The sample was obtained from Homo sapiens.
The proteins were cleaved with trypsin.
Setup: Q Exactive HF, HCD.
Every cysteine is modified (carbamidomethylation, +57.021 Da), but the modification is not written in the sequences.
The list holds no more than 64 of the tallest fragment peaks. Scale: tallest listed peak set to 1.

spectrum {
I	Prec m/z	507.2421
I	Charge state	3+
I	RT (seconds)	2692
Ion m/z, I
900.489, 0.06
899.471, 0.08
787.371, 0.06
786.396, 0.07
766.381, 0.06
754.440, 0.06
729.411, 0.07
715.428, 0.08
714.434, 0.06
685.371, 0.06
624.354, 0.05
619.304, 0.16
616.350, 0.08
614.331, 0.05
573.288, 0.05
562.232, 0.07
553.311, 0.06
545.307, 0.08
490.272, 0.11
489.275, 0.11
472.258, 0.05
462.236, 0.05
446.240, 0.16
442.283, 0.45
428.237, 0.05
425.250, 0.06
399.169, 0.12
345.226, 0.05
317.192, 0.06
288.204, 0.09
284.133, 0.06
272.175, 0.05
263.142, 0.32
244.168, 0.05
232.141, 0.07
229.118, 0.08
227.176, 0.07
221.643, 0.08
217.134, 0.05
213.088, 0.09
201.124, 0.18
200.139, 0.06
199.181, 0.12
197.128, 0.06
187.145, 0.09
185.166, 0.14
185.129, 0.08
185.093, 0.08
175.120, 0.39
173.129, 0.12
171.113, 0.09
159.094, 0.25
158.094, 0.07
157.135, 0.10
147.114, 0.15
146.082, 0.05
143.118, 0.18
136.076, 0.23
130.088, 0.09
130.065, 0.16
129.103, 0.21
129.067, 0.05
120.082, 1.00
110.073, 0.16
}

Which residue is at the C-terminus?
Arginine, symbol R.

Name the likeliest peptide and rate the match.
DPWYSWDQPGLR
Match confidence: 99%

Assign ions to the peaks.
175.120 [y1], 288.204 [y2], 345.226 [y3], 442.283 [y4], 221.643 [y4++], 685.371 [y6], 213.088 [b2], 399.169 [b3], 562.232 [b4], 158.094 [y1-NH3], 425.250 [y4-NH3], 553.311 [y5-NH3], 185.093 [a2], 136.076 [imm(Y)], 159.094 [imm(W)]